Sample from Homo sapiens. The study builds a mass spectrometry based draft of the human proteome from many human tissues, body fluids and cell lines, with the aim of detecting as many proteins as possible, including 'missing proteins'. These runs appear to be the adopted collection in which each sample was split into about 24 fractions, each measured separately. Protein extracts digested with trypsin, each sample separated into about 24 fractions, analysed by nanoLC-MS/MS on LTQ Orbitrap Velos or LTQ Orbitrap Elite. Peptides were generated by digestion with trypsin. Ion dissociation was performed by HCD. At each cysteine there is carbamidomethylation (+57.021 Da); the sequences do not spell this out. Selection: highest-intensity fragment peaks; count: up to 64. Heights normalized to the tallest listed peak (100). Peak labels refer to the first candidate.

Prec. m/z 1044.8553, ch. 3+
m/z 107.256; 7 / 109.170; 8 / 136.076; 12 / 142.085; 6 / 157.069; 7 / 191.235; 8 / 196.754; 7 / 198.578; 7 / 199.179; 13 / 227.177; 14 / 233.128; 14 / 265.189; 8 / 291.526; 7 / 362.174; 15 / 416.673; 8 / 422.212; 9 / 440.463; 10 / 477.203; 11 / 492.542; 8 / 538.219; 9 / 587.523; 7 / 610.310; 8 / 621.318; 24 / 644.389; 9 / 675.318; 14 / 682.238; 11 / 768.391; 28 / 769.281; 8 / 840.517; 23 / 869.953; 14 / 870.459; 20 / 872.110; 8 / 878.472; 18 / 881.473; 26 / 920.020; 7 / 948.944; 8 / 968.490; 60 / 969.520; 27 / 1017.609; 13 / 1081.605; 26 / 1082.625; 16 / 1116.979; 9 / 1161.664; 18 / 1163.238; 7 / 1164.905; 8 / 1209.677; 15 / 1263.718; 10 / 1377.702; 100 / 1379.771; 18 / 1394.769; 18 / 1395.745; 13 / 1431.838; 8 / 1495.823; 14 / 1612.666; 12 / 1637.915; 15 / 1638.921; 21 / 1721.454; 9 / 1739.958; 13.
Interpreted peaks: 136.08 [Y immonium] | 199.18 [a2] | 227.18 [b2] | 362.17 [internal PYT] | 422.21 [y3] | 477.20 [internal YTDP] | 621.32 [y5] | 675.32 [internal PYTGQQ] | 768.39 [y6] | 869.95 [b16^2+] | 870.46 [b16^2+ isotope] | 881.47 [y7] | 968.49 [y8] | 1377.70 [b13]
Candidate: LLSAERAVTGYTDPYTGQQISLFQAM(ox)QK
Probability correct: 0.60
Could also be: another sequence or form - 0.40